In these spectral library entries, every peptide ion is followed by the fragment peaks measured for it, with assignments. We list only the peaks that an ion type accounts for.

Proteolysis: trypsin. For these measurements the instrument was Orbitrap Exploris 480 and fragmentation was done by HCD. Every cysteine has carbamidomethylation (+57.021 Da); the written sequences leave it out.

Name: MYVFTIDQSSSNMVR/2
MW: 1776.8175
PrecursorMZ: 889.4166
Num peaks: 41
120.081 12 immonium F
136.076 10 immonium Y
175.119 18 y1
187.145 5 int(TI-28)
215.138 3 int(TI)
219.149 8 int(VF-28)
221.128 4 int(FT-28)
231.113 4 int(FT-18)
235.143 5 int(YV-28)
247.144 7 int(VF)
249.123 7 int(FT)
263.139 7 int(YV)
267.116 91 a2
274.188 5 y2
295.111 100 b2
330.181 9 int(VFT-18)
348.192 7 int(VFT)
394.179 36 b3
405.229 3 y3
410.205 2 int(YVF)
541.246 2 b4
606.308 7 y5
624.283 6 b5-18
642.300 3 b5
683.826 2 y12-18^2+
693.334 16 y6
780.366 28 y7
891.400 10 y8-17
908.425 40 y8
1005.441 3 y9-18
1006.427 7 y9-17
1023.451 79 y9
1118.526 2 y10-18
1136.535 45 y10
1219.572 4 y11-18
1220.559 5 y11-17
1237.584 56 y11
1366.649 5 y12-18
1367.633 6 y12-17
1384.654 51 y12
1483.724 14 y13
ID confidence: 0.99

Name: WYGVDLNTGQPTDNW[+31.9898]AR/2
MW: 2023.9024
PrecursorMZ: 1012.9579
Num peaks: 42
136.076 6 immonium Y
159.092 20 immonium W
175.119 15 y1
216.098 4 int(NT)
221.092 3 int(YG)
228.135 6 int(LN)
246.156 31 y2
272.124 9 int(GVD)
322.154 40 a2
343.161 4 int(DLN)
350.149 18 b2
407.171 29 b3
435.188 8 int(YGVD)
444.209 4 int(DLNT)
464.223 6 y3
578.268 32 y4
603.256 4 b5-18
621.264 4 b5
646.247 5 int(PTDNW[+31.9898])
693.289 7 y5
794.340 4 y6
831.367 4 b7-17
873.384 8 y7-18
874.376 9 y7-17
891.395 100 y7
949.446 6 b8
1002.428 5 y8-17
1019.452 8 y8
1076.475 39 y9
1160.506 4 y10-17
1177.523 34 y10
1273.555 5 y11-18
1274.542 11 y11-17
1291.566 42 y11
1387.633 4 y12-17
1404.654 21 y12
1502.659 7 y13-17
1519.678 33 y13
1618.750 4 y14
1619.757 4 y14 13C
1658.747 5 y15-17
1675.777 23 y15
ID confidence: 0.90